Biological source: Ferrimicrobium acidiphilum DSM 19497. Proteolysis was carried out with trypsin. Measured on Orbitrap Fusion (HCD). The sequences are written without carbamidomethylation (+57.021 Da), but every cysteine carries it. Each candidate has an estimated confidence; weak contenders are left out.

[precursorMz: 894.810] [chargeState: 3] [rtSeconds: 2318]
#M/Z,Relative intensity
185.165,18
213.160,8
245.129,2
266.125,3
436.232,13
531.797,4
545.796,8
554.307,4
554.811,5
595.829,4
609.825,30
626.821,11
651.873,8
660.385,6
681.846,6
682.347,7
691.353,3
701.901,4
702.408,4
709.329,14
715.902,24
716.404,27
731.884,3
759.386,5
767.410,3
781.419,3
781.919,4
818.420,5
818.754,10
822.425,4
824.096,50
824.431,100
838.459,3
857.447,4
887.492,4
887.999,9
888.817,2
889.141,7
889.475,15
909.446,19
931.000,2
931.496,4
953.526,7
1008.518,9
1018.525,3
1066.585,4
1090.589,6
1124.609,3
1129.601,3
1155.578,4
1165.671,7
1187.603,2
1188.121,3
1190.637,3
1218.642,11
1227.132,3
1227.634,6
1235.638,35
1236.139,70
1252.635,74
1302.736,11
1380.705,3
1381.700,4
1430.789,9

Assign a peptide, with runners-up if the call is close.
LVPDQIRPFVHQPFVSLGTDGFGR [99%]

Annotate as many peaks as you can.
| m/z | ion |
|---|---|
| 436.232 | y4 |
| 709.329 | y7 |
| 822.425 | y8 |
| 909.446 | y9 |
| 1008.518 | y10 |
| 1155.578 | y11 |
| 1252.635 | y12 |
| 626.821 | y12²⁺ |
| 1380.705 | y13 |
| 759.386 | y14²⁺ |
| 1129.601 | y20²⁺ |
| 1235.638 | y22²⁺ |
| 824.096 | y22³⁺ |
| 213.160 | b2 |
| 1165.671 | b10 |
| 1302.736 | b11 |
| 651.873 | b11²⁺ |
| 1430.789 | b12 |
| 715.902 | b12²⁺ |
| 887.492 | b15²⁺ |
| 931.000 | b16²⁺ |
| 681.846 | y13-H2O²⁺ |
| 682.347 | y13-NH3²⁺ |
| 1227.132 | y22-NH3²⁺ |
| 185.165 | a2 |
| 888.817 | precursor-H2O³⁺ |
| 889.141 | precursor-NH3³⁺ |
| 245.129 | internal PF |
| 266.125 | internal HQ |
| 716.404 | b12²⁺ isotope |
| 824.431 | y22³⁺ isotope |
| 887.999 | b15²⁺ isotope |
| 889.475 | precursor-NH3³⁺ isotope |
| 931.496 | b16²⁺ isotope |
| 1227.634 | y22-NH3²⁺ isotope |
| 1236.139 | y22²⁺ isotope |
| 1381.700 | y13 isotope |